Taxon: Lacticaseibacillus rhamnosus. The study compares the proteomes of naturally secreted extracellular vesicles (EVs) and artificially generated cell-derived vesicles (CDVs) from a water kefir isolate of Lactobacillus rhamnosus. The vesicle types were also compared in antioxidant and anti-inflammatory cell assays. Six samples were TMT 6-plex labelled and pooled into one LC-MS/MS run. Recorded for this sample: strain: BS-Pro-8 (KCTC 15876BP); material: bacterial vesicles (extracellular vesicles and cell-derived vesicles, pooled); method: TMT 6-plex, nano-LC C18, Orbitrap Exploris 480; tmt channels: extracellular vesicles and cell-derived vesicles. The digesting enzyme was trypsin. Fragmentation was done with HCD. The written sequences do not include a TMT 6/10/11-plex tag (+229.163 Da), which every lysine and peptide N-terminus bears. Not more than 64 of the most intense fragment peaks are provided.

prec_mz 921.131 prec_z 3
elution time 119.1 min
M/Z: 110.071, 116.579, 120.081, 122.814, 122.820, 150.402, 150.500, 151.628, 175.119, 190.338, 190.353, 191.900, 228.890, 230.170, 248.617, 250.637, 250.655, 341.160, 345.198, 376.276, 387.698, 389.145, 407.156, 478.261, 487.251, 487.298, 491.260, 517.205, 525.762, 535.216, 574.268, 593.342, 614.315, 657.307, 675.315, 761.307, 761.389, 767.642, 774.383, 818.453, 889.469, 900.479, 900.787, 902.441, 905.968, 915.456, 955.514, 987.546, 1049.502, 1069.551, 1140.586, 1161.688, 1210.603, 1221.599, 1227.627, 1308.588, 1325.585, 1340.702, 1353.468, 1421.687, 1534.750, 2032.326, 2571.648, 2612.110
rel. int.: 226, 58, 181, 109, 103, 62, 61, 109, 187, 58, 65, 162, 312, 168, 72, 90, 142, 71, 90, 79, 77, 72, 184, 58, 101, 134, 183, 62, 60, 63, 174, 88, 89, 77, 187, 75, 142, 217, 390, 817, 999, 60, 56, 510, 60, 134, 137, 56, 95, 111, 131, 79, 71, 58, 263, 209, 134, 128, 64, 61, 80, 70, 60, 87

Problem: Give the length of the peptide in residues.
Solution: A total of 23 residues.

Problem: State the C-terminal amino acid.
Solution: Arginine (R).

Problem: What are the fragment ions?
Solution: 175.119 (y1), 593.342 (y5), 818.453 (y7), 955.514 (y8), 478.261 (y8^2+), 1069.551 (y9), 1140.586 (y10), 1227.627 (y11), 614.315 (y11^2+), 1340.702 (y12), 345.198 (b1), 574.268 (b3), 675.315 (b4), 774.383 (b5), 902.441 (b6), 1049.502 (b7), 1308.588 (b10), 1421.687 (b11), 1534.750 (b12), 1210.603 (y11-NH3), 657.307 (b4-H2O), 915.456 (parent-NH3^3+), 407.156 (internal-FGSD), 110.071 (imm(H)), 120.081 (imm(F)), 230.170 (intact tag)

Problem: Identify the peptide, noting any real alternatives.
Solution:
1. DNDTVQFGSDLLSANHPQTVAFR [99%]

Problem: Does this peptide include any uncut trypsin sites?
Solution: Count: 0.

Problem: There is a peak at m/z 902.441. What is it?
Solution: You are looking at b6 at m/z 902.441, which corresponds to the first 6 residues (DNDTVQ), charge 1+.

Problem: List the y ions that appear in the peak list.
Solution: y1, y5, y7, y8, y9, y10, y11 and y12.